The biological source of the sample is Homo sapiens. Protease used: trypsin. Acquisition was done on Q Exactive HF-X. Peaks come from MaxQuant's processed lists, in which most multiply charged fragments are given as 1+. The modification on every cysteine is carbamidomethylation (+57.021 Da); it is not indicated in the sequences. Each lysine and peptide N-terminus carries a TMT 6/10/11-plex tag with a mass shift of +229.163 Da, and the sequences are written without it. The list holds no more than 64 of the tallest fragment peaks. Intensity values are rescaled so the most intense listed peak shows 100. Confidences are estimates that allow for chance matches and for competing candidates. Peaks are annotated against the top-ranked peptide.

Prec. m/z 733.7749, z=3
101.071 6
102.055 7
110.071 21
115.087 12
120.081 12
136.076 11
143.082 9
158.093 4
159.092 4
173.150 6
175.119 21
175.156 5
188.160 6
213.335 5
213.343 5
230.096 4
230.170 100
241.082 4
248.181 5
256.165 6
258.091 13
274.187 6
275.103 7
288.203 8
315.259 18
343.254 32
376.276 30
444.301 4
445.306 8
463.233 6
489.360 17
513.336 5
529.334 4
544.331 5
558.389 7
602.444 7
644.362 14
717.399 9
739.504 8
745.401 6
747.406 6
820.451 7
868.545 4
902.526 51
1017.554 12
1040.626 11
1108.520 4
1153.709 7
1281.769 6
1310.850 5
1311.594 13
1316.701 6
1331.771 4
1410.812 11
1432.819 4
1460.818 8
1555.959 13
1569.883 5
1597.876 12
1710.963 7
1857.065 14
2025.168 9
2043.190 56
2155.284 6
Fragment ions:
  101.071 imm(Q)
  102.055 imm(E)
  110.071 imm(H)
  159.092 imm(W)
  230.170 intact tag
  315.259 a1
  343.254 b1
  376.276 y1
  489.360 y2
  529.334 b2
  602.444 y3
  644.362 b3
  739.504 y4
  745.401 b4
  868.545 y5
  1331.771 b7
  1432.819 a8
  1460.818 b8
  1555.959 y9
  1569.883 a9
  1597.876 b9
  1710.963 b10
  1857.065 y11
Top candidate: IWDTTQKEHLLK
Posterior probability: 99%
Modifications: only the fixed ones | Elemental formula: C93[13C]12H170N21[15N]3O26 | Mass error: -0.1 ppm | Explained intensity: 46% | Taxon: Homo sapiens